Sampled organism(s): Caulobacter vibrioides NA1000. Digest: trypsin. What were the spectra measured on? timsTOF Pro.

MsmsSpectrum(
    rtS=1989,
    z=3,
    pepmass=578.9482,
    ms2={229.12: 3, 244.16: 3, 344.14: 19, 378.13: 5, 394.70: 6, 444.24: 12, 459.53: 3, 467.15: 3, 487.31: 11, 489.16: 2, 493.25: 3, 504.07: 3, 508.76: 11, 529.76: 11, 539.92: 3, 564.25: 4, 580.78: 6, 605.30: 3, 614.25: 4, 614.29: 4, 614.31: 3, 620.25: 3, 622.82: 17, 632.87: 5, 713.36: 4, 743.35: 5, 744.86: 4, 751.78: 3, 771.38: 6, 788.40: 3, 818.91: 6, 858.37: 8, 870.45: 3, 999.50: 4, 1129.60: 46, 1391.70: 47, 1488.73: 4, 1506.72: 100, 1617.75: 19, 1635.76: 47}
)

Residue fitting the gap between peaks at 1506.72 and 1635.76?
Taking the difference yields 129.04, in agreement with glutamate (E), residue mass 129.04.

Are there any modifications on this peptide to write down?
Nope.

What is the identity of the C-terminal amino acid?
Arginine, R.

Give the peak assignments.
ion	m/z
b2	229.12
y4(2+)	244.16
b3	344.14
int DFD	378.13
y7(2+)	394.70
y8(2+)	444.24
y4	487.31
y9(2+)	508.76
y11-NH3(2+)	614.31
y11(2+)	622.82
y6-H2O	713.36
y13-H2O(2+)	744.86
y7-NH3	771.38
y7	788.40
y8-NH3	870.45
y9-NH3	999.50
y10	1129.60
y12	1391.70
y13-H2O	1488.73
y13	1506.72
y14-H2O	1617.75
y14	1635.76

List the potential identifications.
VEDFDIEVGEDGVRR (0.99)

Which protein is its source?
FAD-dependent dehydrogenase (CCNA_01490, A0A0H3C7H0), residues 233 to 247.

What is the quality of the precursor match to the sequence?
The deviation from the calculated m/z of 578.9480 is +0.4 ppm.